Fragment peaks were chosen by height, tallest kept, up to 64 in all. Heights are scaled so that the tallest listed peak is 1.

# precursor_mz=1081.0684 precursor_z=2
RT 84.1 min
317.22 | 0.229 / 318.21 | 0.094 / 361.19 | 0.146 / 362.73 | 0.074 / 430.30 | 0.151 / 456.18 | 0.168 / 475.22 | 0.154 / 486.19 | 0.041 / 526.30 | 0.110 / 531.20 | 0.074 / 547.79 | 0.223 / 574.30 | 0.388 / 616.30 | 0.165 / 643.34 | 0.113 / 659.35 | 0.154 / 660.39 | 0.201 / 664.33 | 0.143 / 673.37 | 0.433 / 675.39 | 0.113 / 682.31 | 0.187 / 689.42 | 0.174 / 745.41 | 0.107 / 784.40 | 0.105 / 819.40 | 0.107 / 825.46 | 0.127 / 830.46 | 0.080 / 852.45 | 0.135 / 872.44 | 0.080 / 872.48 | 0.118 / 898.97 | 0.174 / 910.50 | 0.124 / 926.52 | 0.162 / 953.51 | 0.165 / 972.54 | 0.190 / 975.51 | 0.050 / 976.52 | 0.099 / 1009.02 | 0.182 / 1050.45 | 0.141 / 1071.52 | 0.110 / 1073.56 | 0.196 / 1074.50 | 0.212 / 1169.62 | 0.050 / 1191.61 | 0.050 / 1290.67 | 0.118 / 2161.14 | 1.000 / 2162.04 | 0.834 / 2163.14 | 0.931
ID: AAAVNFVQAVSQEWETLGIK
Match probability: 90%
PTMs: none; Theoretical neutral mass: 2160.1215 Da; Precursor mass error: +0.3 ppm; Species: Flavobacterium johnsoniae; Precursor neutral mass: 2160.122 Da; Stretches of unproven order: A1-F6, Q8-A9, V10-Q12, E13-W14, E15-T16, G18-K20
Ion assignments: 317.22: y(3), 361.19: internal VNF, 430.30: y(4), 574.30: b(6), 660.39: y(6), 673.37: b(7), 784.40: b(8)-NH3, 872.48: b(9), 953.51: b(10)-H2O, 975.51: y(8)

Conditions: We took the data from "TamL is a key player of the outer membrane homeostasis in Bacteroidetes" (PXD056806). organism=Flavobacterium johnsoniae. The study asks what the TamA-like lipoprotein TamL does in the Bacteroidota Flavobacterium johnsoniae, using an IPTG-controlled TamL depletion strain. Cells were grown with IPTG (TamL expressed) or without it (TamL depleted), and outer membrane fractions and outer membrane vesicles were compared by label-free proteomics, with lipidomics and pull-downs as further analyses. Experimental condition: medium: CYE medium. Proteolysis was carried out with trypsin. The instrument in this experiment was timsTOF Pro.